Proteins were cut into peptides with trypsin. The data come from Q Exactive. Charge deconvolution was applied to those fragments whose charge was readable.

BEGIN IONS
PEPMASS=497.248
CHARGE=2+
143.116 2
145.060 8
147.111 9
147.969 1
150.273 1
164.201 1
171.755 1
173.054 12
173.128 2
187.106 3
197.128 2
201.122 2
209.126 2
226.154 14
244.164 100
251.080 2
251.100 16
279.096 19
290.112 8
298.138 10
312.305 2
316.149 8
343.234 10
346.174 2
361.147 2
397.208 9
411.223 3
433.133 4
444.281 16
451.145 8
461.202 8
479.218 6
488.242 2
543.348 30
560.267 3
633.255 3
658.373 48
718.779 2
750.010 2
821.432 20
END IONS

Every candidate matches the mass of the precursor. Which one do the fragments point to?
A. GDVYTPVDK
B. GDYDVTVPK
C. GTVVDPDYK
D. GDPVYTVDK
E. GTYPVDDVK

B fits best.

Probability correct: 99%
Fragment ions: a2 = 145.060, y1 = 147.111, b2 = 173.054, int. VT-CO = 173.128, int. VP = 197.128, int. VT = 201.122, y2-H2O = 226.154, y2 = 244.164, int. DY-CO = 251.100, int. DY = 279.096, int. DVT-H2O = 298.138, int. DVT = 316.149, y3 = 343.234, y7^2 = 411.223, b4-H2O = 433.133, y4 = 444.281, b4 = 451.145, parent-H2O^2 = 488.242, y5 = 543.348, b6-H2O = 633.255, y6 = 658.373, y7 = 821.432